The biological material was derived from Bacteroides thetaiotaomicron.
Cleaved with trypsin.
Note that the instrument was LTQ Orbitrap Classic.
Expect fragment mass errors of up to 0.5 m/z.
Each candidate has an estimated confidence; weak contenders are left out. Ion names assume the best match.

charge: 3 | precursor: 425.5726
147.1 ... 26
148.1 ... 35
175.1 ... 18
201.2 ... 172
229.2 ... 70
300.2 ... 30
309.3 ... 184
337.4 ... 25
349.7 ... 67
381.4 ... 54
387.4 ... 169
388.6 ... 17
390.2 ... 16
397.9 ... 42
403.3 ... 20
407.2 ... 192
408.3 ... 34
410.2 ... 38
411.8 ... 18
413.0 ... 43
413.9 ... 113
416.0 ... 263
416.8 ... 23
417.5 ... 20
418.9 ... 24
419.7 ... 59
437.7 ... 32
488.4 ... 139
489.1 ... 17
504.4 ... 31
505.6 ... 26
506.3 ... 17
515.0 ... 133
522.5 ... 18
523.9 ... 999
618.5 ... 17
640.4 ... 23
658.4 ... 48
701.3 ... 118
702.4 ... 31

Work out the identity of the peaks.
417.5 = y3 | 504.4 = y4 | 309.3 = y5^2+ | 437.7 = y7^2+ | 488.4 = y8^2+ | 523.9 = y9^2+ | 387.4 = y10^3+ | 229.2 = b2 | 300.2 = b3 | 658.4 = b6 | 515.0 = y9-H2O^2+ | 640.4 = b6-H2O | 201.2 = a2 or b4^2+

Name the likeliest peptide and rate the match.
DLATKELSNKR (99%)

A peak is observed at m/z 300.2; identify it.
m/z 300.2: b3, the first 3 residues (DLA), charge 1+.

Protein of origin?
Phosphoenolpyruvate carboxykinase (ATP) (pckA, Q8A414), residues 100 to 110.

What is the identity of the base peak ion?
m/z 523.9 = y9^2+; the last 9 residues (ATKELSNKR), charge 2+.